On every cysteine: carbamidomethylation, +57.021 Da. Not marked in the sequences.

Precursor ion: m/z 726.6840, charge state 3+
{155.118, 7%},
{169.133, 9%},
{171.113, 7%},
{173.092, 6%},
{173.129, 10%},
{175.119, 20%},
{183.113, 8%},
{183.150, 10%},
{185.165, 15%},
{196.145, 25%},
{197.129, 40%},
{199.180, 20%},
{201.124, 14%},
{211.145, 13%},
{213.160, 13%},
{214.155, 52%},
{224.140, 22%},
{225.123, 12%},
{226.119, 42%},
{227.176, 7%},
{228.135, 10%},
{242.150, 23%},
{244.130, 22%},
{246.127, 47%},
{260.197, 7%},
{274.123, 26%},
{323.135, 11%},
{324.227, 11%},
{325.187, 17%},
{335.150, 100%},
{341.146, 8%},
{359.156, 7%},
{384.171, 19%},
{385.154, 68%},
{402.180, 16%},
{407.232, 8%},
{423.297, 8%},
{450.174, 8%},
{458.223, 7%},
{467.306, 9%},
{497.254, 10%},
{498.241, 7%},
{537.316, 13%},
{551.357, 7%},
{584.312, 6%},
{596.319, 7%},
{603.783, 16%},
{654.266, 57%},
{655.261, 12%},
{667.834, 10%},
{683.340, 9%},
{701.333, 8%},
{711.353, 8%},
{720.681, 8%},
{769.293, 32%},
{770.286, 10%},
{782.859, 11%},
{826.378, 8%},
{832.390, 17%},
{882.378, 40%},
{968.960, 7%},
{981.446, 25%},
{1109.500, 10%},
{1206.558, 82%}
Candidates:
1. QLCIVDDKPQVLDGFDCR [99%]
Intensity explained: 74%
Source protein: Putative phospholipase B-like 2 (F09B12.3, O62146)
Protein positions: 61-78
Protein's organism: Caenorhabditis elegans
Observed mass: 2177.030 Da
Residues whose order the peaks leave open: Q1-L2, G14-F15
Assignments:
175.119: y1
335.150: y2
450.174: y3
654.266: y5
769.293: y6
385.154: y6^2
882.378: y7
981.446: y8
1109.500: y9
1206.558: y10
603.783: y10^2
667.834: y11^2
782.859: y13^2
832.390: y14^2
242.150: b2
402.180: b3
224.140: b2-18
225.123: b2-17
384.171: b3-18
497.254: b4-18
498.241: b4-17
596.319: b5-18
711.353: b6-18
826.378: b7-18
214.155: a2
720.681: precursor-18^3
185.165: int IV-28
213.160: int IV
226.119: int PQ
228.135: int QV
244.130: int DK
246.127: int LC-28
274.123: int LC
325.187: int PQV
359.156: int DDK
458.223: int VDDK

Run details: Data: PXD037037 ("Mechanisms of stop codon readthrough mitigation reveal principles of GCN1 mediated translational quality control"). Organisms in this study: Caenorhabditis elegans and Homo sapiens. Digestion enzyme: trypsin. Run on Q Exactive HF, fragmented with HCD.